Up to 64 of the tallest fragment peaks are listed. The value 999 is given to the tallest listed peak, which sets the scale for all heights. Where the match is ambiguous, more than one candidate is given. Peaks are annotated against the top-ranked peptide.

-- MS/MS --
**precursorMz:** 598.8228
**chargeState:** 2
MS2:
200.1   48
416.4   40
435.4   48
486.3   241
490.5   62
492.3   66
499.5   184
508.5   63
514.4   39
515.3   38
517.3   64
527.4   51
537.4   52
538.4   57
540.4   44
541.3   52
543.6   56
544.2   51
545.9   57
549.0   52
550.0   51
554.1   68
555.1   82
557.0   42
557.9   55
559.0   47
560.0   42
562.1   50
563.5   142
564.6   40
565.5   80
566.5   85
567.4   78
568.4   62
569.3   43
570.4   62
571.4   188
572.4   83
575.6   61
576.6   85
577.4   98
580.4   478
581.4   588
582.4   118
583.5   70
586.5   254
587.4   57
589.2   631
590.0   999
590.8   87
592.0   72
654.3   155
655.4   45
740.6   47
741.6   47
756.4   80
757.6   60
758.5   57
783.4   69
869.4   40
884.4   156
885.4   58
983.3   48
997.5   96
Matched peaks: 590.0 is prec-H2O^2, 499.5 is y8^2, 884.4 is y7, 654.3 is y5, 563.5 is y9^2, 997.5 is y8, 783.4 is y6, 517.3 is y4, 885.4 is y7+i, 200.1 is b2, 655.4 is y5+i, 416.4 is y3
Peptide call: AQLTEHTIQR, probability 99%
Modified residues: none
Molecular formula: C50H85N17O17
Mass error: +0.1 ppm
Explained intensity: 28%
Bond coverage: 7 of 9

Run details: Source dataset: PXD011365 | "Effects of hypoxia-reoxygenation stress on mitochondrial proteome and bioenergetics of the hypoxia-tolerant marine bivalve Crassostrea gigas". The analysed material came from Magallana gigas. Recorded for this sample: material: gill mitochondria; extract: phosphoprotein-enriched mitochondrial proteins. Cleaved with trypsin. The fragment scans are low resolution (about ±0.5 m/z).